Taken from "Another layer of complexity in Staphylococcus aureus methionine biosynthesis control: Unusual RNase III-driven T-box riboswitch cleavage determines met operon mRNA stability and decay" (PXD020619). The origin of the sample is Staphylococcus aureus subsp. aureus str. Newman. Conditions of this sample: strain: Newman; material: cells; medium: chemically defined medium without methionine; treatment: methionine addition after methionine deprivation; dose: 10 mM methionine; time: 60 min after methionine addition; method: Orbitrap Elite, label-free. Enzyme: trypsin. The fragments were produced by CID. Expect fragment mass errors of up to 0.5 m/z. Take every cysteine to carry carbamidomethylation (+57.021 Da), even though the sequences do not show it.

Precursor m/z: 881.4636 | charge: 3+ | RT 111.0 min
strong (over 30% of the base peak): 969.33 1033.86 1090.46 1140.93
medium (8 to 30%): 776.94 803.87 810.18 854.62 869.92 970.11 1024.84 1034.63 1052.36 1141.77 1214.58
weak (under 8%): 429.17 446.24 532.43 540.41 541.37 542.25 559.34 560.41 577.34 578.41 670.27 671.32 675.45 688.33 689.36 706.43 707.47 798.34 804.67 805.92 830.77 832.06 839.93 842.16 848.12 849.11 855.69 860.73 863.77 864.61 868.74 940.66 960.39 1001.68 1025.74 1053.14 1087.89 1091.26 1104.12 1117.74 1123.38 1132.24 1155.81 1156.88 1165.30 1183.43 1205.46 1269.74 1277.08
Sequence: TNM[+15.9949]TIEPETVEILSQHPYIVALK - confident
Elemental formula: C118H192N28O38S
Calculated mass: 2641.3673 Da
Explained intensity: 57%
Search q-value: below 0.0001
Species: Staphylococcus aureus
Precursor neutral mass: 2641.369 Da
Explained peaks: y7 = 803.87 | y21+++ = 810.18 | y17++ or b17++ = 969.33 | y18-H2O++ = 1024.84 | y18++ or b9 = 1033.86 | y19++ = 1090.46 | y20++ = 1140.93 | y10 = 1155.81 | y21++ = 1214.58